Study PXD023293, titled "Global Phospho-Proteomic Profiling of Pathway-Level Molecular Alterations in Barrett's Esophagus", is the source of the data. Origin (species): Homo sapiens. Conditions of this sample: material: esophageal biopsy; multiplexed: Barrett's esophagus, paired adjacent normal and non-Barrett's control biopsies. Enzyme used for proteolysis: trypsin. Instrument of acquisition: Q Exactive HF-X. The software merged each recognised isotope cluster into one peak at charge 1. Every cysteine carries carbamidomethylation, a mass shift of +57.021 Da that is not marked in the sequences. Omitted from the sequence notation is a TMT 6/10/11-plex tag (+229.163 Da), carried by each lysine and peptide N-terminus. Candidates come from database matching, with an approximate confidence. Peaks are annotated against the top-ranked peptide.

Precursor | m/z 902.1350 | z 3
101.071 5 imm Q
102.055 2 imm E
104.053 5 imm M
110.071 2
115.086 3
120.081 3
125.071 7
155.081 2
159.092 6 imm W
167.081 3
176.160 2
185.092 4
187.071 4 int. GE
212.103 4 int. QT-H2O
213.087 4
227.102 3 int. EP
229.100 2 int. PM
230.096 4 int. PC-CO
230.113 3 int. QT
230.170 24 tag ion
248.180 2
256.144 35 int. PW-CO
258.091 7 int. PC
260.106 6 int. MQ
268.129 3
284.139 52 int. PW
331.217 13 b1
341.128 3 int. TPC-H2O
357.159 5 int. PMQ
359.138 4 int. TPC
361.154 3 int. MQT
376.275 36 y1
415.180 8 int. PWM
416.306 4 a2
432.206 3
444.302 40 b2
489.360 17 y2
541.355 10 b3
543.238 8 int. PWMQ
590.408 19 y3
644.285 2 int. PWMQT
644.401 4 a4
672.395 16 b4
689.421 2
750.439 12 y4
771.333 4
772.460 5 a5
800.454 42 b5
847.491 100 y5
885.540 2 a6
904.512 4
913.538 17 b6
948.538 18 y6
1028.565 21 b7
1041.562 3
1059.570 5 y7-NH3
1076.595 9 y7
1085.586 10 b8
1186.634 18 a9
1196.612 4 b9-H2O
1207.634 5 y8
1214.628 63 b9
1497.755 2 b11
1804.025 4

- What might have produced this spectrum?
  TLPMQIDGEPWMQTPCTIK
Chance of being right: 99%

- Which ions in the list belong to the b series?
  b1, b2, b3, b4, b5, b6, b7, b8, b9 and b11.